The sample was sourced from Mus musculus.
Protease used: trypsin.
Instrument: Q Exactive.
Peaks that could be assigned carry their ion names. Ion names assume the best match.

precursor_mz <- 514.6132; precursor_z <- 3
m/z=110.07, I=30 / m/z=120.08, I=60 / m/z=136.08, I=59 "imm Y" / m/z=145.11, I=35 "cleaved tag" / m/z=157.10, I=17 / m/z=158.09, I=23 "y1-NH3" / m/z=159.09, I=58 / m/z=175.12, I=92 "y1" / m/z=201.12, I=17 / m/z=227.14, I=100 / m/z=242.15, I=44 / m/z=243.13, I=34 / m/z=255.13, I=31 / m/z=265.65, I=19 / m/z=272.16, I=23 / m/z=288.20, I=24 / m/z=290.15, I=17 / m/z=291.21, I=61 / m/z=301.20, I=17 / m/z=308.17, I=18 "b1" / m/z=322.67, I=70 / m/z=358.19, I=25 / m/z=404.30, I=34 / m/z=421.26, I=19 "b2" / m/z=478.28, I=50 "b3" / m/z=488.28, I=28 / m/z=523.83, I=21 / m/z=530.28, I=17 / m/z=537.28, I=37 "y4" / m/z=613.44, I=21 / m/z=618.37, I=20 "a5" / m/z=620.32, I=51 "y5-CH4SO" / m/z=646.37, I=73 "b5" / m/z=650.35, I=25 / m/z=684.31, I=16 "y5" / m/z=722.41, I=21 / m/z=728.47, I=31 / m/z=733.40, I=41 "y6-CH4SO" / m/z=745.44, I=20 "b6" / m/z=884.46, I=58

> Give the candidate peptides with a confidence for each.
(+144.10)-YLGPAVLM(+15.99)QAYR
Match confidence: confident

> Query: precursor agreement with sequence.
Theoretical m/z = 514.6137, thus error = -1.0 ppm.

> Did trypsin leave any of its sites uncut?
None.